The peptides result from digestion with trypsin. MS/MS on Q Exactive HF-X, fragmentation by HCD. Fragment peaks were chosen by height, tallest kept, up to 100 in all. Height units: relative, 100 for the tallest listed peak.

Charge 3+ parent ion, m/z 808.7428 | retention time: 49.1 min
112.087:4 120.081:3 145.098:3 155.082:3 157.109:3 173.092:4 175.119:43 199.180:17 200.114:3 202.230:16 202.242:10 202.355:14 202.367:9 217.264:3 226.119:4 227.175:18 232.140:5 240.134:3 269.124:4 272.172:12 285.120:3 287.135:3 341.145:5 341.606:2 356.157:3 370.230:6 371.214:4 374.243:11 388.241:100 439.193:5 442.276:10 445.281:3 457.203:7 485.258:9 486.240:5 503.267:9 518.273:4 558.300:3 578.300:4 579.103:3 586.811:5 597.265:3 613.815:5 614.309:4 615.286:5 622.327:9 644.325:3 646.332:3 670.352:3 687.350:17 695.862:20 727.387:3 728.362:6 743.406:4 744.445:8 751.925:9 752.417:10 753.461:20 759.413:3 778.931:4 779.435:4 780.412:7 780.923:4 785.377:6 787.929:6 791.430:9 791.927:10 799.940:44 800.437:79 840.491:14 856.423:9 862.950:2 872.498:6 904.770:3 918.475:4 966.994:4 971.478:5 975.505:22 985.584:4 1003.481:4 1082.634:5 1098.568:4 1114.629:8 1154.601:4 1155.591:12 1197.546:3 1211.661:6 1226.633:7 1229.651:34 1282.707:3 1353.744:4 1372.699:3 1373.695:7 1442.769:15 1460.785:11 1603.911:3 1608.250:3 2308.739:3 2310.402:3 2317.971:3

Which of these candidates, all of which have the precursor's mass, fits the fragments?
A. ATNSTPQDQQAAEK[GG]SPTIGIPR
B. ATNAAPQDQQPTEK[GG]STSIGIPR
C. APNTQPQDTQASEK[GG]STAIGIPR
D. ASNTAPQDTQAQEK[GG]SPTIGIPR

Candidate A: ATNSTPQDQQAAEK[GG]SPTIGIPR. Looking at matched b and y ions, we get 13 for A, 5 for B, 3 for C and 7 for D.

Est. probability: 0.99
Explained peaks: 175.119 y1 | 975.505 y17²⁺ | 753.461 y7 | 840.491 y8 | 272.172 y2 | 442.276 y4 | 457.203 b5-H2O | 1211.661 y10 | 1082.634 y9 | 269.124 b3-H2O | 173.092 b2 | 1353.744 y12 | 112.087 imm R-NH3 | 918.475 y16-NH3²⁺ | 966.994 y17-NH3²⁺ | 1282.707 y11 | 356.157 b4-H2O | 287.135 b3 | 155.082 b2-H2O | 145.098 a2 | 157.109 y1-H2O | 862.950 y15²⁺